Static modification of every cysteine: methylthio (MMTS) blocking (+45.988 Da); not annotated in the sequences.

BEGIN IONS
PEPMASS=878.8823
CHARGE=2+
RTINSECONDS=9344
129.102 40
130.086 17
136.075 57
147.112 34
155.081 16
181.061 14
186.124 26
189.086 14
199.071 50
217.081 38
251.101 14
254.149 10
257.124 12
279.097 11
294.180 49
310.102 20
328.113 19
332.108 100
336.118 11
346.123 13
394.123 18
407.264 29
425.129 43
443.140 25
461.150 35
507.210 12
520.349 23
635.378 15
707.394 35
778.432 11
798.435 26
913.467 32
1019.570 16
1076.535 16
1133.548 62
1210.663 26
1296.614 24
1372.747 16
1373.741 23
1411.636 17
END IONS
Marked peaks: 129.102 y1-18; 130.086 y1-17; 136.075 Imm-Y; 147.112 y1; 189.086 a2; 199.071 b2-18; 217.081 b2; 251.101 internal DY-28; 279.097 internal DY; 294.180 y2; 328.113 b3-18; 332.108 internal SED; 336.118 internal DYG; 346.123 b3; 394.123 internal DYD; 407.264 y3; 443.140 b4-18; 461.150 b4; 507.210 internal DYDL; 520.349 y4; 635.378 y5; 798.435 y6; 913.467 y7; 1076.535 y8; 1133.548 y9; 1296.614 y10; 1411.636 y11
What it could be: {"(ac)-SSEDYGYDYDLLFK": "very high, 99%"}
Modified residues: acetylation on the N-terminus
Calculated monoisotopic mass: 1755.7516 Da
Precursor mass error: -0.9 ppm
Backbone bonds with an ion: 12 of 13
From protein: GTP-binding protein YPT31/YPT8 (YPT31, P38555)
Residues: 2-15

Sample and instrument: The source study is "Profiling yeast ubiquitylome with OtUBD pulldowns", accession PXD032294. Source organism: Saccharomyces cerevisiae. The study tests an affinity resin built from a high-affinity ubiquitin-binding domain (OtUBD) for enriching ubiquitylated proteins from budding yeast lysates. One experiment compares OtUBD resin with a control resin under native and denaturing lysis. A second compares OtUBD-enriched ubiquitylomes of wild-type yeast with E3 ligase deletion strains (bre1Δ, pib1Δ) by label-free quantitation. Cleaved with trypsin. Acquired on Q Exactive.